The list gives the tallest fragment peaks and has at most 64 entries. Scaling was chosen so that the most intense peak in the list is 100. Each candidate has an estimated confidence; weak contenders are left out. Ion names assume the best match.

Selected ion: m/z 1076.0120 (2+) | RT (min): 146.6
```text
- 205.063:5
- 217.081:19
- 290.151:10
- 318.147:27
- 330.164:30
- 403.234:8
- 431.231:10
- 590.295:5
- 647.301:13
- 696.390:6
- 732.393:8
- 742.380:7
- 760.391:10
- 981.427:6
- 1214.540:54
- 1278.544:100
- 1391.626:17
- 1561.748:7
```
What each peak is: y8+ at 981.43 | y11+ +PAE at 1278.54 | y12+ +I at 1391.63 | y14+ +GL at 1561.75 | b2+ +SE at 217.08 | b3+ +L at 330.16 | b5+ +IM[Oxidation] at 590.30 | b6+ +G at 647.30 | b7+ +L at 760.39 | b7-CH4SO+ at 696.39 | b7-H2O+ at 742.38 | a7+ at 732.39 | int. M[Oxidation]G at 205.06 | int. IM[Oxidation]G at 318.15 | int. LIM[Oxidation]G at 431.23
Possible sequences:
- SELIM[Oxidation]GLIPAESNEEM[Oxidation]VEK (confidence 90%)
Mods: oxidation on M5 and oxidation on M16 | Elemental formula: C90H151N21O35S2 | Monoisotopic mass: 2150.0123 Da | Mass error: -1.3 ppm | Bonds covered: 7 of 18 | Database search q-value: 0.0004 | Neutral mass: 2150.009 Da | Order not shown by the fragments: S1-E2, I4-M5, P9-E11, S12-K19

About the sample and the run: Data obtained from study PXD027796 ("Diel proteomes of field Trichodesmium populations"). Experimental condition: organism: Trichodesmium; material: colonies of mixed morphology; setting: open ocean surface, subtropical Atlantic; extract: SDS protein extract, tryptic digest. The proteins were cleaved with trypsin. Instrument | Q Exactive HF.